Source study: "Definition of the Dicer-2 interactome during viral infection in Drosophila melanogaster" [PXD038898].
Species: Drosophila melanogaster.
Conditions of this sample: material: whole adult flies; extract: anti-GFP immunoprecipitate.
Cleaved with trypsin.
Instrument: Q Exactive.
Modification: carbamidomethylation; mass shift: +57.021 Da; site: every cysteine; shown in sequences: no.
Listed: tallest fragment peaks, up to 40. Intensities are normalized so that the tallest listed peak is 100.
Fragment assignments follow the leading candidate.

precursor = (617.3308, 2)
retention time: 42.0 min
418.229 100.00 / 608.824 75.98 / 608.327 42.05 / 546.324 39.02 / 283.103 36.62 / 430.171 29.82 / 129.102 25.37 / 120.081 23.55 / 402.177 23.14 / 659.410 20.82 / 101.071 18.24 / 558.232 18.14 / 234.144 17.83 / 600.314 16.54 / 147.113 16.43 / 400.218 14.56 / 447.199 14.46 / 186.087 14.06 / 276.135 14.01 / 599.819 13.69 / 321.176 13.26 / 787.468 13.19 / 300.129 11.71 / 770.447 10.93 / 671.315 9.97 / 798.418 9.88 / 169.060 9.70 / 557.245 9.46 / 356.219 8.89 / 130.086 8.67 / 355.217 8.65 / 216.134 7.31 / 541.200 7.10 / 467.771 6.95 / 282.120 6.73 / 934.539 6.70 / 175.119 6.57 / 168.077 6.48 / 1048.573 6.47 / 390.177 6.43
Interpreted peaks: {"a1": 101.071, "imm. F": 120.081, "y1-H2O": 129.102, "y1-NH3": 130.086, "y1": 147.113, "b2-H2O": 168.077, "b2-NH3": 169.060, "b2": 186.087, "y2-H2O": 216.134, "y2": 234.144, "internal FQ": 276.135, "b3-H2O": 282.120, "b3-NH3": 283.103, "b3": 300.129, "y3": 321.176, "internal NFQ": 390.177, "y4-H2O": 400.218, "y4": 418.229, "b4-NH3": 430.171, "b4": 447.199, "y8++": 467.771, "y5": 546.324, "b5-H2O": 557.245, "b5-NH3": 558.232, "prec-H2O++": 608.327, "prec-NH3++": 608.824, "y6": 659.410, "b6-NH3": 671.315, "y7-NH3": 770.447, "y7": 787.468, "b7-H2O": 798.418, "y8": 934.539, "y9": 1048.573}
Candidate sequences:
1. QGNFQIKPSSK - 99%
PTMs: none
Mass error: -3.5 ppm
Backbone bonds with an ion: 9 of 10
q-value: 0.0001
Observed mass: 1232.647 Da